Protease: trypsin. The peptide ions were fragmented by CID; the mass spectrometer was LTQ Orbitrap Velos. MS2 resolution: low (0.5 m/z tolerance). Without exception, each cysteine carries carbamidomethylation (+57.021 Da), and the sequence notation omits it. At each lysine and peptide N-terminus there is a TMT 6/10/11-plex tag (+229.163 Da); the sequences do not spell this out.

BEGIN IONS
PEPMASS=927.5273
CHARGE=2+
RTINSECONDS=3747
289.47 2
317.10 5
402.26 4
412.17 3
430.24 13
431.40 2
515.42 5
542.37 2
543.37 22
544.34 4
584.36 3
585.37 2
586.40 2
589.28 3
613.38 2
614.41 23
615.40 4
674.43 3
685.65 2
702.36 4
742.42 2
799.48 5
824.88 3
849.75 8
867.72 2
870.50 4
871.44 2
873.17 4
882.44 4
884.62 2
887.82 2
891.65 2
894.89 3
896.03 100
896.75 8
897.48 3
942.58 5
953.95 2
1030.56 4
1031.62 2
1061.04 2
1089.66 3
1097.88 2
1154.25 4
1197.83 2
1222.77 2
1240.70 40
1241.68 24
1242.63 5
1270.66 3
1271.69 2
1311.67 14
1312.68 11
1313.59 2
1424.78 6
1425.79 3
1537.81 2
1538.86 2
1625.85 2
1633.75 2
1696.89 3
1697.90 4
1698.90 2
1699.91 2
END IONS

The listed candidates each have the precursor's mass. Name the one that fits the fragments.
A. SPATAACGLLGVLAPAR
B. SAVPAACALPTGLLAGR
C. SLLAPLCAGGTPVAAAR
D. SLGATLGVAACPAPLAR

The answer is C.

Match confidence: secure
Assignments: 402.26 a2, 412.17 b2-H2O, 430.24 b2, 431.40 b2+i, 515.42 a3, 543.37 b3, 544.34 b3+i, 584.36 y6, 586.40 a4, 614.41 b4, 615.40 b4+i, 742.42 y8, 799.48 y9, 870.50 y10, 871.44 y10+i, 1030.56 y11, 1031.62 y11+i, 1222.77 y13-H2O, 1240.70 y13, 1241.68 y13+i, 1270.66 b11, 1271.69 b11+i, 1311.67 y14, 1312.68 y14+i, 1424.78 y15, 1425.79 y15+i